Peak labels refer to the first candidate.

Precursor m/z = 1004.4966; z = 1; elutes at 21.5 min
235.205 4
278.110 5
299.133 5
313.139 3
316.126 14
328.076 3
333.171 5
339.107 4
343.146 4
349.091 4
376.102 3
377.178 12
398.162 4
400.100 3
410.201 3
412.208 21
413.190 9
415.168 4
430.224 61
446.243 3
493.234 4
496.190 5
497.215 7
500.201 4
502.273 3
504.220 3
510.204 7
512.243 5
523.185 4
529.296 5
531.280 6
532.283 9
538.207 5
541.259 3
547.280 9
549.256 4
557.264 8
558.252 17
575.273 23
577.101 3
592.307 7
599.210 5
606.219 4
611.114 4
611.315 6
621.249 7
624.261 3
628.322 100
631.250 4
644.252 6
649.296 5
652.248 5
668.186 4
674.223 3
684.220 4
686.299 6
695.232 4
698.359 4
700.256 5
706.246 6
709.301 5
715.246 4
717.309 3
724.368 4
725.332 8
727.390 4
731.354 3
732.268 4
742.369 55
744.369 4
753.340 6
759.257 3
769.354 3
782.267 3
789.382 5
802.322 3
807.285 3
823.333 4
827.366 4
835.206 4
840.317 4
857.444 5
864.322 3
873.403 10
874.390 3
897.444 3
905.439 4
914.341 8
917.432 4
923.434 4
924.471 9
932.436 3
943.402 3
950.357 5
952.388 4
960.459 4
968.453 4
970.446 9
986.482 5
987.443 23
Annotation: 628.322 (y6), 430.224 (y4), 742.369 (y7), 987.443 (prec-NH3), 575.273 (b5), 412.208 (y4-H2O), 558.252 (b5-NH3), 377.178 (b3), 873.403 (b8), 413.190 (y4-NH3), 547.280 (a5), 557.264 (b5-H2O), 725.332 (y7-NH3), 611.315 (y6-NH3), 531.280 (y5), 278.110 (YN internal), 986.482 (prec-H2O), 333.171 (y3), 299.133 (PNS internal), 724.368 (y7-H2O), 905.439 (y8), 410.201 (NPTP internal), 769.354 (b7-NH3)
Interpretation: VYNPTPNSL
Confidence in the match: 0.99
PTMs: none | Molecular formula: C45H69N11O15 | Precursor error: -8.1 ppm | Cleavages seen: 7 of 8 | From protein: Collagen alpha-1(XII) chain (COL12A1, Q99715) | Taxon: Homo sapiens | Observed mass: 1003.489 Da | Order not shown by the fragments: N7-S8

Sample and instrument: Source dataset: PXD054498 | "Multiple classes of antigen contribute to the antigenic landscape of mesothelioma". Species: Homo sapiens. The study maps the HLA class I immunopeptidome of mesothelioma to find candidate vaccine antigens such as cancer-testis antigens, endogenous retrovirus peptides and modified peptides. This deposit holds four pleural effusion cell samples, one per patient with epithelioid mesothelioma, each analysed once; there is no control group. Sample details: material: pleural effusion cells; clinical group: epithelioid malignant pleural mesothelioma; extract: HLA class I peptides (W6/32 immunoprecipitation). The peptides went into the measurement without being digested by a protease. Data were collected on Bruker Daltonics timsTOF series.